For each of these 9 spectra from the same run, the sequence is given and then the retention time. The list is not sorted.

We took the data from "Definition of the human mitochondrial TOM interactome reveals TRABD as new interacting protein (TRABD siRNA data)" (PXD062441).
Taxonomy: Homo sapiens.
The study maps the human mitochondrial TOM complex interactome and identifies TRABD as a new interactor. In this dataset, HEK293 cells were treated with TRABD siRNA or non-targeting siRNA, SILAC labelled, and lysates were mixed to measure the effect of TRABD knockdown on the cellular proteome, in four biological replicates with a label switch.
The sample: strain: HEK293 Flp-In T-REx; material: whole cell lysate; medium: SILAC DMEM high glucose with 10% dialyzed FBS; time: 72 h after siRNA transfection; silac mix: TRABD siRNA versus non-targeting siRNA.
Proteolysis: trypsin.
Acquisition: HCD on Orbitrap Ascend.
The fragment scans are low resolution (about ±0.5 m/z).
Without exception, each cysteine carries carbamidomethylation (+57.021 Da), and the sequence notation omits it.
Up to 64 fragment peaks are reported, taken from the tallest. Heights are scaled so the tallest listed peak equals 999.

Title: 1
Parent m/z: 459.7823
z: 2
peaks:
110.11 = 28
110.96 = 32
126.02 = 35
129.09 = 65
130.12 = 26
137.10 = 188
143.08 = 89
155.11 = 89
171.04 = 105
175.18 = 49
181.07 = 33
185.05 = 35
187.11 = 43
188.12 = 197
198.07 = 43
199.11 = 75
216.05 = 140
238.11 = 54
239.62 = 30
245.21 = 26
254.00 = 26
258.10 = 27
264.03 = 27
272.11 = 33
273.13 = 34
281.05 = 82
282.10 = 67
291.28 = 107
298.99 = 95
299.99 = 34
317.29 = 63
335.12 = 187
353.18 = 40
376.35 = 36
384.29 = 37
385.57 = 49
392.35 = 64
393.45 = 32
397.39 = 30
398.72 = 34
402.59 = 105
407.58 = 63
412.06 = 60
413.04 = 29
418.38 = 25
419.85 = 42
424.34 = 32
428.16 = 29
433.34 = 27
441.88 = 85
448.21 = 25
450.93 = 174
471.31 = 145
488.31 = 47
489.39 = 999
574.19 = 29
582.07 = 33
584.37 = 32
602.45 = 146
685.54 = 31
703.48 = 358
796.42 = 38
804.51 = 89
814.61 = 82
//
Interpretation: NTTIPTK[+8.0142]K[+8.0142] (99%)
Peak labels:
  137.10 y1-H2O
  155.11 y1
  188.12 a2
  198.07 b2-H2O
  199.11 b2-NH3
  216.05 b2
  245.21 y4^2
  291.28 y2
  317.29 b3
  392.35 y3
  450.93 prec-H2O^2
  471.31 y4-H2O
  489.39 y4
  584.37 y5-H2O
  602.45 y5
  685.54 y6-H2O
  703.48 y6
  804.51 y7
Eluted at 13.5 min

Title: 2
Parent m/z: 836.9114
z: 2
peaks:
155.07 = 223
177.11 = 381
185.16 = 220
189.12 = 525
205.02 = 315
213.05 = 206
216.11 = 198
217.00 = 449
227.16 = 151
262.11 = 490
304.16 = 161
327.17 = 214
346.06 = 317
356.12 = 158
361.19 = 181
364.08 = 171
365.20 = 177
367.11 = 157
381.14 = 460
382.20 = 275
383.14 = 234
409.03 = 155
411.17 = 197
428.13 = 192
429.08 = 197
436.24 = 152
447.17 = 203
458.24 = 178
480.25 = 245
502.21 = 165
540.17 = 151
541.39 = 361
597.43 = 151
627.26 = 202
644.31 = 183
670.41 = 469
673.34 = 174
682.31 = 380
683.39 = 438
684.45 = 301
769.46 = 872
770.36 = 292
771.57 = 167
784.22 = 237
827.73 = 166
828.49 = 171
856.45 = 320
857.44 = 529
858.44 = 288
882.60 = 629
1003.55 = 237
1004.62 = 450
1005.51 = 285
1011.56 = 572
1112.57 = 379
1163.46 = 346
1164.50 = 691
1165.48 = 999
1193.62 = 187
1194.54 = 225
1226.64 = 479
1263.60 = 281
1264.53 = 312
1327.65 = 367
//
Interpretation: SEETNTEIVECILK[+8.0142] (99%)
Peak labels:
  155.07 y1
  189.12 a2
  217.00 b2
  346.06 b3
  381.14 y3
  429.08 b4-H2O
  447.17 b4
  541.39 y4
  644.31 b6-H2O
  670.41 y5
  769.46 y6
  770.36 y6 13C
  827.73 prec-H2O^2
  882.60 y7
  1003.55 b9
  1011.56 y8
  1112.57 y9
  1226.64 y10
  1327.65 y11
Eluted at 60.5 min

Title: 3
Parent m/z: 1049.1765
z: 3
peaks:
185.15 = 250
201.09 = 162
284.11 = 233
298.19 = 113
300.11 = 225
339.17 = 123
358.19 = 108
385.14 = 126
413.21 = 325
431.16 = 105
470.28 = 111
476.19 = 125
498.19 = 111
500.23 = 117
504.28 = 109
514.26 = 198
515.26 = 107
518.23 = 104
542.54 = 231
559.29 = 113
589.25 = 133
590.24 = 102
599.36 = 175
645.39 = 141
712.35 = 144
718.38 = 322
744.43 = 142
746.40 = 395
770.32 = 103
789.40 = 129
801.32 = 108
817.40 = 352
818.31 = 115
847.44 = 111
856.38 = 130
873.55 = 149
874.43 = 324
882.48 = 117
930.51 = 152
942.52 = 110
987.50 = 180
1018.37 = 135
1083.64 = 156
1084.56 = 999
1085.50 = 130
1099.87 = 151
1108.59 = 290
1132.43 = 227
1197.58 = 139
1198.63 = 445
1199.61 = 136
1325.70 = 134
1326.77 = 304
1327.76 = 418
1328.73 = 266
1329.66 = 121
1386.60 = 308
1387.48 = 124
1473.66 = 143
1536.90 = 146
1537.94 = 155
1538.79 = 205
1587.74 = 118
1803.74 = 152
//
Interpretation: AFADALEVIPMALSENSGMNPIQTMTEVR[+10.0083] (99%)
Peak labels:
  185.15 y1
  201.09 b2-H2O
  284.11 y2
  413.21 y3
  476.19 b5
  514.26 y4
  589.25 b6
  645.39 y5
  718.38 b7
  746.40 y6
  789.40 a8
  817.40 b8
  818.31 b8 13C
  856.38 y7-H2O
  874.43 y7
  930.51 b9
  987.50 y8
  1084.56 y9
  1085.50 y9 13C
  1108.59 y20^2
  1198.63 y10
  1199.61 y10 13C
  1326.77 y24-H2O^2
  1329.66 y11
  1386.60 y12
  1387.48 y12 13C
  1473.66 y13
  1537.94 y28^2
  1587.74 y14
  1803.74 y16
Eluted at 74.7 min

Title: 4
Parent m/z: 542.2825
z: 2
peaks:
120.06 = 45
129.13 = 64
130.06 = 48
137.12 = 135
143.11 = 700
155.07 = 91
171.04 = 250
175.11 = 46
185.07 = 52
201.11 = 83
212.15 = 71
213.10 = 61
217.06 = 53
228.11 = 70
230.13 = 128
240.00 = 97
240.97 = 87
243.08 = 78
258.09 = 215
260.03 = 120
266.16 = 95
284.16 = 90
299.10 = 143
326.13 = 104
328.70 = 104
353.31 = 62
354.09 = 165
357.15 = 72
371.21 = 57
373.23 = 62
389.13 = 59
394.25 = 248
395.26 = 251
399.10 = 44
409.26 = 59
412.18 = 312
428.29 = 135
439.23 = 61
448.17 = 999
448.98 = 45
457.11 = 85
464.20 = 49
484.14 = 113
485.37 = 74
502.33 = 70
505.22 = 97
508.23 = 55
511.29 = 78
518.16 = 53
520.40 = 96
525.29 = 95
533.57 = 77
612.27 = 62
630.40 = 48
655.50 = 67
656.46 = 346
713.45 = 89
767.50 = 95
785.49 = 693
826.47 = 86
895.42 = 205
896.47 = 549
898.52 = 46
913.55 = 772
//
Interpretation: AVQEIMQEK[+8.0142] (99%)
Peak labels:
  137.12 y1-H2O
  143.11 a2
  155.07 y1
  171.04 b2
  266.16 y2-H2O
  284.16 y2
  299.10 b3
  328.70 y5^2
  394.25 y3-H2O
  395.26 y3-NH3
  412.18 y3
  428.29 b4
  525.29 y4-H2O
  655.50 b6-NH3
  656.46 y5
  767.50 y6-H2O
  785.49 y6
  896.47 y7-NH3
  913.55 y7
Eluted at 26.0 min

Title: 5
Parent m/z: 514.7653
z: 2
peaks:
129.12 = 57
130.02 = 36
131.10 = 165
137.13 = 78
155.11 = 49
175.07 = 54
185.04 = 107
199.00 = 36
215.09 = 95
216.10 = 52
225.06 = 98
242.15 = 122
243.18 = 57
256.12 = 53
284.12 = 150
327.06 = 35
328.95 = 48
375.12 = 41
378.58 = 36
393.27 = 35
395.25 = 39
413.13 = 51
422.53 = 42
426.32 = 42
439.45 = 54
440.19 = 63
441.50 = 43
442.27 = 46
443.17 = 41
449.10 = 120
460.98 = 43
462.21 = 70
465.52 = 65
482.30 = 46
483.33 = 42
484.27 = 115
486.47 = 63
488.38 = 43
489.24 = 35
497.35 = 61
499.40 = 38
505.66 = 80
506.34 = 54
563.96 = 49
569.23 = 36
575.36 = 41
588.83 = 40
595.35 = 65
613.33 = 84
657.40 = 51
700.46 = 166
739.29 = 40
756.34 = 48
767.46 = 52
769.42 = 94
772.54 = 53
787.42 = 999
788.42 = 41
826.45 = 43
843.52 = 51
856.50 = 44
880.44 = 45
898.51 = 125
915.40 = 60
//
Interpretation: LQSSEAEVR[+10.0083] (99%)
Peak labels:
  185.04 y1
  225.06 b2-NH3
  242.15 b2
  284.12 y2
  395.25 y3-H2O
  484.27 y4
  595.35 y5-H2O
  613.33 y5
  700.46 y6
  769.42 y7-H2O
  787.42 y7
  788.42 y7 13C
  826.45 b8-H2O
  915.40 y8
Eluted at 17.0 min

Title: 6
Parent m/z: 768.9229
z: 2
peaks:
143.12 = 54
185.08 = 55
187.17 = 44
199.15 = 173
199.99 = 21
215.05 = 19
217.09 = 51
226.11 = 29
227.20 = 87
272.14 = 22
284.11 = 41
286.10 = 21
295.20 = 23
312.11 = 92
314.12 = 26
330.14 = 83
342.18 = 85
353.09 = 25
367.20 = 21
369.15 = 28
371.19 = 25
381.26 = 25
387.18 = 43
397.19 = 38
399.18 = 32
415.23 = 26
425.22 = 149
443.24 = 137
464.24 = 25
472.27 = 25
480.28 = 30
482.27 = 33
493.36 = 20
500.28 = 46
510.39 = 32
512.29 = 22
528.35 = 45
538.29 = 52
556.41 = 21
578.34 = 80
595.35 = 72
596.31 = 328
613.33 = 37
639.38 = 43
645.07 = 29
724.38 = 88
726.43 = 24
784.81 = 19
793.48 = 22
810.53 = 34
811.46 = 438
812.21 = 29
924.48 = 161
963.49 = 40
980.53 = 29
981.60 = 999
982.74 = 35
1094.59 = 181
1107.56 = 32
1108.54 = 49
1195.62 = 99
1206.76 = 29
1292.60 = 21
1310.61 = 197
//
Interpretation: LLDTIGISQPQWR[+10.0083] (99%)
Peak labels:
  185.08 y1
  199.15 a2
  227.20 b2
  314.12 a3
  342.18 b3
  353.09 y2-H2O
  371.19 y2
  415.23 a4
  425.22 b4-H2O
  443.24 b4
  528.35 a5
  538.29 b5-H2O
  556.41 b5
  578.34 y4-H2O
  595.35 b6-H2O
  596.31 y4
  613.33 b6
  724.38 y5
  726.43 b7
  793.48 y6-H2O
  811.46 y6
  924.48 y7
  963.49 y8-H2O
  981.60 y8
  982.74 y8 13C
  1094.59 y9
  1195.62 y10
  1292.60 y11-H2O
  1310.61 y11
Eluted at 59.5 min

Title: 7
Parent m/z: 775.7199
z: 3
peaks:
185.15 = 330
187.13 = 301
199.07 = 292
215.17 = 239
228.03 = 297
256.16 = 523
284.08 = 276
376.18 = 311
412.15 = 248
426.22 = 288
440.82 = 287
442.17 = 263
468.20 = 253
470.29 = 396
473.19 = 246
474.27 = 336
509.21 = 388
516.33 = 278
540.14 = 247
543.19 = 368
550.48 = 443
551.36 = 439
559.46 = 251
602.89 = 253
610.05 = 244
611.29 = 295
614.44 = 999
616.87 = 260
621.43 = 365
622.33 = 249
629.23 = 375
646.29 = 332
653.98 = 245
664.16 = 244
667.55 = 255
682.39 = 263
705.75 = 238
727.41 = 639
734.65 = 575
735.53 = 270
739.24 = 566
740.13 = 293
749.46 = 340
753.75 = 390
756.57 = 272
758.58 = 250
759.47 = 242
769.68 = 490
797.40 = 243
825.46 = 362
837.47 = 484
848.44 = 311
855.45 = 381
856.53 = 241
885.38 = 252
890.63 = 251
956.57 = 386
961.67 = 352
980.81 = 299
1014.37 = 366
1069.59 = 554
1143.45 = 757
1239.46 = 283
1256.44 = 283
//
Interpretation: FPEDGPELEEILTQLATADAR[+10.0083] (99%)
Peak labels:
  185.15 y1
  256.16 y2
  442.17 y4
  543.19 y5
  614.44 y6
  629.23 b11^2
  727.41 y7
  769.68 prec-H2O^3
  855.45 y8
  885.38 b8
  890.63 y16^2
  956.57 y9
  1014.37 b9
  1069.59 y10
  1143.45 b10
  1256.44 b11
Eluted at 74.1 min

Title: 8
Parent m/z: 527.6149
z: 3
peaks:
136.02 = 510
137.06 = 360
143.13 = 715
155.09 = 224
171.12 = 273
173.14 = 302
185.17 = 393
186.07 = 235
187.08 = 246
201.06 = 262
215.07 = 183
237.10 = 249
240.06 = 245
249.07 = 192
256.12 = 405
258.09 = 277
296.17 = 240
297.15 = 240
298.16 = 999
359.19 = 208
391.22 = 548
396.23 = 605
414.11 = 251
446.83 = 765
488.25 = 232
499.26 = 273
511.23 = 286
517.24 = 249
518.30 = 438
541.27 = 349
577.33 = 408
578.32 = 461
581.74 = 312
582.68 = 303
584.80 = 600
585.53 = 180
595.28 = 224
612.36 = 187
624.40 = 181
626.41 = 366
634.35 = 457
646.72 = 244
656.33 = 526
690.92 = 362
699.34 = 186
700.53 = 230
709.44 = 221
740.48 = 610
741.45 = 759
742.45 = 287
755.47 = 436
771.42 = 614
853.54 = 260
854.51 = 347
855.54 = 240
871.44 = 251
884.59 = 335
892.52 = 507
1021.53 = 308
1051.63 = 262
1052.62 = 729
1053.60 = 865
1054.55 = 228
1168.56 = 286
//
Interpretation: VTLVFEHVDQDLR[+10.0083] (99%)
Peak labels:
  173.14 a2
  185.17 y1
  201.06 b2
  296.17 b3-H2O
  298.16 y2
  414.11 b7^2
  446.83 y7^2
  511.23 y8^2
  541.27 y4
  584.80 y9^2 or b10^2
  634.35 y10^2
  656.33 y5
  690.92 y11^2
  699.34 b12^2
  741.45 y12^2
  755.47 y6
  892.52 y7
  1021.53 y8
  1168.56 y9 or b10
Eluted at 55.5 min

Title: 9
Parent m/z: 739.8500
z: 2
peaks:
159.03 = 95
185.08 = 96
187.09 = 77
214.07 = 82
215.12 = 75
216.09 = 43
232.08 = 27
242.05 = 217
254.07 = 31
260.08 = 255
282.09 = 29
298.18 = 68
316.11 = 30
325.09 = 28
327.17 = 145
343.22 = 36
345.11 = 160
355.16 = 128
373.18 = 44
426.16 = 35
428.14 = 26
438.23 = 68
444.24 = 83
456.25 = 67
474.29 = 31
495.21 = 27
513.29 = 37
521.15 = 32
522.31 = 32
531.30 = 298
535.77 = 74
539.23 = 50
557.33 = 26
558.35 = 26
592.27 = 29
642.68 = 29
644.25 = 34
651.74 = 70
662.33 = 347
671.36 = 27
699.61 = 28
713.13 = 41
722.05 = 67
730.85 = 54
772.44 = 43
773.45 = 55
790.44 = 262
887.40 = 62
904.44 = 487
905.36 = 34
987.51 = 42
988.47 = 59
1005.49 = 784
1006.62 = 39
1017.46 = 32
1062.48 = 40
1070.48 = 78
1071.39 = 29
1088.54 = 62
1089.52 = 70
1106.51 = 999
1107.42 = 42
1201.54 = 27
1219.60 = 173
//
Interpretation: TGTLTTNQMSVCR[+10.0083] (99%)
Peak labels:
  159.03 b2
  185.08 y1
  232.08 a3
  242.05 b3-H2O
  260.08 b3
  327.17 y2-H2O
  345.11 y2
  355.16 b4-H2O
  373.18 b4
  426.16 y3-H2O
  444.24 y3
  456.25 b5-H2O
  474.29 b5
  513.29 y4-H2O
  531.30 y4
  557.33 b6-H2O
  644.25 y5-H2O
  662.33 y5
  671.36 b7-H2O
  730.85 prec-H2O^2
  772.44 y6-H2O
  790.44 y6
  887.40 y7-NH3
  904.44 y7
  905.36 y7 13C
  987.51 y8-H2O
  988.47 y8-NH3
  1005.49 y8
  1006.62 y8 13C
  1017.46 b10-H2O
  1088.54 y9-H2O
  1089.52 y9-NH3
  1106.51 y9
  1107.42 y9 13C
  1201.54 y10-H2O
  1219.60 y10
Eluted at 31.1 min